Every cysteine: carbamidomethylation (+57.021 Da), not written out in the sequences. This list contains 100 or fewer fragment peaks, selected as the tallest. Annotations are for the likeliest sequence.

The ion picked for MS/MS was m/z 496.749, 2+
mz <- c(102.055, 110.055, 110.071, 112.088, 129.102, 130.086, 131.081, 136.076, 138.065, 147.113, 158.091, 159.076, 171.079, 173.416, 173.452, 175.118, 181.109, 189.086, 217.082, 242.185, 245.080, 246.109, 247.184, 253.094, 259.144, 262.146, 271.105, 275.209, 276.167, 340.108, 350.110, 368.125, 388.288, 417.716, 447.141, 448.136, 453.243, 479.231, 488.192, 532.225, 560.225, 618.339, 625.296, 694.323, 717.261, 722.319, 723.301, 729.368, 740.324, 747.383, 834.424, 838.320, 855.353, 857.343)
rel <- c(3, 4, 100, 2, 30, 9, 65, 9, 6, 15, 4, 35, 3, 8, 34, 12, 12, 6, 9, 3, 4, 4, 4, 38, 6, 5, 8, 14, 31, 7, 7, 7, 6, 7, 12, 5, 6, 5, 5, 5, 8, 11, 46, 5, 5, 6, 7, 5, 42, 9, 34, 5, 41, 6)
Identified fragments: 147.113 (y1 +K), 275.209 (y2 +K), 388.288 (y3 +I), 618.339 (y5 +N(+0.98)D), 747.383 (y6 +E), 834.424 (y7 +S), 417.716 (y7 2+), 159.076 (b2 +SA), 246.109 (b3 +S), 129.102 (y1-H2O), 130.086 (y1-NH3), 729.368 (y6-H2O), 131.081 (a2), 102.055 (imm(E))
Candidates, best first:
  SASEN(+0.98)DIKK 0.95
PTMs: deamidation on N5
Molecular formula: C40H69N11O18
Calculated monoisotopic mass: 991.4822 Da
Share of listed intensity explained: 31%
Cleavages seen: 6 of 8
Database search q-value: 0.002
Protein match: Chaperone protein DnaJ (dnaJ, Q8RH03)
Organism: Fusobacterium nucleatum
Residues the ladder does not order: S1-A2, N5-D6

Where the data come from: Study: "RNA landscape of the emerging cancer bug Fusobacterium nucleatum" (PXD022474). The sample was taken from Fusobacterium nucleatum subsp. nucleatum ATCC 23726. Experimental condition: strain: ATCC 23726. The digest was prepared with trypsin. Setup: Orbitrap Fusion, HCD.